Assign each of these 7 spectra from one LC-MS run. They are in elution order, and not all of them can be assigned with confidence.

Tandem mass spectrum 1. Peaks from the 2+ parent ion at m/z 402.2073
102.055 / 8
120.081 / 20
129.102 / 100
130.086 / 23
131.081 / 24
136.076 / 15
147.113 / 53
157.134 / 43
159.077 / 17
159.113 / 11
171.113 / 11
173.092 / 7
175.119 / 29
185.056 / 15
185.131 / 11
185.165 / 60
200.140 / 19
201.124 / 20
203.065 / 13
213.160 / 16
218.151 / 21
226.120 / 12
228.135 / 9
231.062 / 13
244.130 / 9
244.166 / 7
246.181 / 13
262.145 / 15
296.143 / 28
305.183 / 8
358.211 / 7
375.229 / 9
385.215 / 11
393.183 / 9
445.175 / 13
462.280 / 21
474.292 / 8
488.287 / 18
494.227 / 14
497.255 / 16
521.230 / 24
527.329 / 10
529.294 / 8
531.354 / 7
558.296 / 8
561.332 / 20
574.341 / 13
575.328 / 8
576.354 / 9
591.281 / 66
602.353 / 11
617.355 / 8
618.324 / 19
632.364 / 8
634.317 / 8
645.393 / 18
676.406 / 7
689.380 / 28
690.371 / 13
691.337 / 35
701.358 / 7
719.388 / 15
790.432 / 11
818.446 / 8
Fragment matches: none made
Matches: no confident match
Neutral mass: 802.400 Da

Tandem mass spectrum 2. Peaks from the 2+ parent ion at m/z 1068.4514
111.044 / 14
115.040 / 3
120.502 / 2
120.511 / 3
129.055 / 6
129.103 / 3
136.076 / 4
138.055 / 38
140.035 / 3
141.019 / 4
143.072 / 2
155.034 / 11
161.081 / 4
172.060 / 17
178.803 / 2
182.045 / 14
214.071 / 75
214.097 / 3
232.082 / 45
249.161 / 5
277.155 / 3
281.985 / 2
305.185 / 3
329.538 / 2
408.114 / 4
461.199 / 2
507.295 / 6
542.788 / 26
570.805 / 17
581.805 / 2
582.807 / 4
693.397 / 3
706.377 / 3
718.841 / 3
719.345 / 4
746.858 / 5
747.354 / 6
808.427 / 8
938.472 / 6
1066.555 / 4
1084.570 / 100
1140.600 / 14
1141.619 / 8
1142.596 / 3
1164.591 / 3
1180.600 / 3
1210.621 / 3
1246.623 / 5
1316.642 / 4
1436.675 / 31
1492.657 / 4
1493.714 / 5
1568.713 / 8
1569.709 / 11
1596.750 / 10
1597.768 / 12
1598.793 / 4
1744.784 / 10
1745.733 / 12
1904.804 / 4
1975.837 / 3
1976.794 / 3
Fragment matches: none made
Matches: no confident match
Neutral mass: 2134.888 Da

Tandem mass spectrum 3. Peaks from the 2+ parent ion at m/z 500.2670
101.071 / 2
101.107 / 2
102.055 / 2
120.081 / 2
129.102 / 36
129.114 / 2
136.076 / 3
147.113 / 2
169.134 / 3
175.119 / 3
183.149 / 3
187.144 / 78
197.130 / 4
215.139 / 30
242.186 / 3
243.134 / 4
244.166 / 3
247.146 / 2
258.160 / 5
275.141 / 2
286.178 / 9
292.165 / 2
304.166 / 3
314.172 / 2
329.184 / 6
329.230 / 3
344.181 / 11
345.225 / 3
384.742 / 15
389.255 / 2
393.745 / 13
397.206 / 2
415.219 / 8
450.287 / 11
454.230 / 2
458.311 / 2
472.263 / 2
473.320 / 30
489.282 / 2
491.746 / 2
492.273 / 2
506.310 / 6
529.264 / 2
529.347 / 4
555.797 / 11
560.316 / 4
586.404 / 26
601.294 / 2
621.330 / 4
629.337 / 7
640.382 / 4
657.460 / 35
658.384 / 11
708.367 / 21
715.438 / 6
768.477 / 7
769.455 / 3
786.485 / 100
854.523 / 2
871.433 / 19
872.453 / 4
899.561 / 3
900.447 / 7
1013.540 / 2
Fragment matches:
- a1, 101.107
- imm F, 120.081
- imm R, 129.114
- imm Y, 136.076
- y1, 175.119
- b2-NH3, 275.141
- b2, 292.165
- y4-NH3, 489.282
- precursor-NH3++, 491.746
- y4, 506.310
- y5, 621.330
- y6, 708.367
- y7, 871.433
Matches: {"KYSDAIFR": "strong, 90%"}
From protein: Dipeptide epimerase (Celly_2500, F0RI36)
Neutral mass: 998.519 Da
Residues the ladder does not order: A5-F7
Looks chimeric with: TLEALGLRK (2+, m/z 500.81): y1 147.113, b2 215.139, b3 344.181, b4 415.219, y4 473.320, y5 586.404, y7 786.485, y8 899.561

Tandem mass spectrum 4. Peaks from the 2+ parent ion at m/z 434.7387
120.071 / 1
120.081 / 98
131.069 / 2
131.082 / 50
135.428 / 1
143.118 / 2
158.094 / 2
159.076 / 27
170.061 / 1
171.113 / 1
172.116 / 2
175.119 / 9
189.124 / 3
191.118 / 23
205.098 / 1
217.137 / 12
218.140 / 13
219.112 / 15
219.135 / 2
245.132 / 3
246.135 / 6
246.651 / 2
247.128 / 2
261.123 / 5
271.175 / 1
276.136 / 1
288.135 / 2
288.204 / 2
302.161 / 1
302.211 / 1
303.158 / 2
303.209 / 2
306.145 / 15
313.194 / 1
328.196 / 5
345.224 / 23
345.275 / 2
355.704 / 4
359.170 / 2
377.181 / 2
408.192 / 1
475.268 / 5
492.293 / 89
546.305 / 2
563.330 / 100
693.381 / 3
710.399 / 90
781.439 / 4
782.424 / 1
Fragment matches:
- a2, 131.082
- y1-NH3, 158.094
- b2, 159.076
- y1, 175.119
- y2-NH3, 271.175
- y2, 288.204
- y3-NH3, 328.196
- y3, 345.224
- y6++, 355.704
- y6-NH3, 693.381
- y6, 710.399
- y7, 781.439
Matches: {"SAHDLGLR": "weak, 45%", "something unlisted": "weak, 55%"}
Neutral mass: 867.463 Da

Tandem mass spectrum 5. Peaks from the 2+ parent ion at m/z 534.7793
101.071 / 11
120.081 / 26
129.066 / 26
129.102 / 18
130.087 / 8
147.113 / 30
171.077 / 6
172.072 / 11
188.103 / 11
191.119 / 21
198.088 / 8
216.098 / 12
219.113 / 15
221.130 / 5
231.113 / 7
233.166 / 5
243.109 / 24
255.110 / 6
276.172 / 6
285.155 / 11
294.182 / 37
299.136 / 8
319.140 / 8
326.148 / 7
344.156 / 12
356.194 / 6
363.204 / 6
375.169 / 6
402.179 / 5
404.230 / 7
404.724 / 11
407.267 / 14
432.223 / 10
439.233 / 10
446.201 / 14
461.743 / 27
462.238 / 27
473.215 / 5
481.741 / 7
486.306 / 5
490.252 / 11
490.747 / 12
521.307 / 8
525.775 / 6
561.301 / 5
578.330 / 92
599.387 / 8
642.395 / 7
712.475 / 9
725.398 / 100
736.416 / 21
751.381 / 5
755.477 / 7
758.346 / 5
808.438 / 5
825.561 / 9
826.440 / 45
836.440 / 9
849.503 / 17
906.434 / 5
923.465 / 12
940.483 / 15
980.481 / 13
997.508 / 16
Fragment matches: none made
Matches: none found
Neutral mass: 1067.544 Da

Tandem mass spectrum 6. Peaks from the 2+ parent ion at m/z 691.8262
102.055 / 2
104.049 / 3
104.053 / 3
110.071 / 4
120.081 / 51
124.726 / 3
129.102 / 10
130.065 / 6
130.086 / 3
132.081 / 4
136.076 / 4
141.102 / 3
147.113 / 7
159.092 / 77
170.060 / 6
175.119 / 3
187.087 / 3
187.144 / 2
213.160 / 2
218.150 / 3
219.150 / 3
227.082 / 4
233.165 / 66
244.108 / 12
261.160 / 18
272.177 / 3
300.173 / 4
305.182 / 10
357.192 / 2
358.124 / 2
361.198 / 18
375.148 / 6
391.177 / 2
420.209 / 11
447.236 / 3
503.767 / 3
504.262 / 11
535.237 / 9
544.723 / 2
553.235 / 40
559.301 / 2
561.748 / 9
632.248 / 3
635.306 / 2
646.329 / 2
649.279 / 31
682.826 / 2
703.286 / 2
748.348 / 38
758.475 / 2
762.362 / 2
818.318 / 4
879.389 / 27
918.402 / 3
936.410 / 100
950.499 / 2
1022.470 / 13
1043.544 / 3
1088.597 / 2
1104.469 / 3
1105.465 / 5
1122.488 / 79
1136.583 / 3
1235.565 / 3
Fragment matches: none made
Matches: no confident match
Neutral mass: 1381.638 Da

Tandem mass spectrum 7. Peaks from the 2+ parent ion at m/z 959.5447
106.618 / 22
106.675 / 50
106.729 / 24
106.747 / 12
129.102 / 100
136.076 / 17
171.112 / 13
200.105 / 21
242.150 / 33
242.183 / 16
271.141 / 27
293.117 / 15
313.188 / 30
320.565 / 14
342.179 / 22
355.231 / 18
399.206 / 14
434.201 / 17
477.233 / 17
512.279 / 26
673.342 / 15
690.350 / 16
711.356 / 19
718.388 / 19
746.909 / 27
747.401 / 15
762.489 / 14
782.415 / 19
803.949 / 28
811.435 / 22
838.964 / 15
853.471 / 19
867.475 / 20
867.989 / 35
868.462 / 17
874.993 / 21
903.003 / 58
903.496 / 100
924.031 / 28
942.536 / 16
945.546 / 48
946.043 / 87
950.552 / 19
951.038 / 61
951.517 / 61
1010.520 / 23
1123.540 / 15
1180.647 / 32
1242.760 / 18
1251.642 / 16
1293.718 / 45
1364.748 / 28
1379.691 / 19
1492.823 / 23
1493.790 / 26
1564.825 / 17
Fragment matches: none made
Matches: not identified
Neutral mass: 1917.075 Da

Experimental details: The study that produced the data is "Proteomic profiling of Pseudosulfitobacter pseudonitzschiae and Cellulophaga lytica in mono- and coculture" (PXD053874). Species listed for the study: Cellulophaga lytica and Pseudosulfitobacter pseudonitzschiae. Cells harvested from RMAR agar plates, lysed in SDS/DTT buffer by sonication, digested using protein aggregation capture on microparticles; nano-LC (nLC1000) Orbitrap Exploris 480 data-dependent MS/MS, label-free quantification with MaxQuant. Experimental condition: material: cells from agar colonies; medium: RMAR agar (1.2% agar). Proteins were digested with trypsin. Spectra were recorded on Orbitrap Exploris 480 using HCD fragmentation.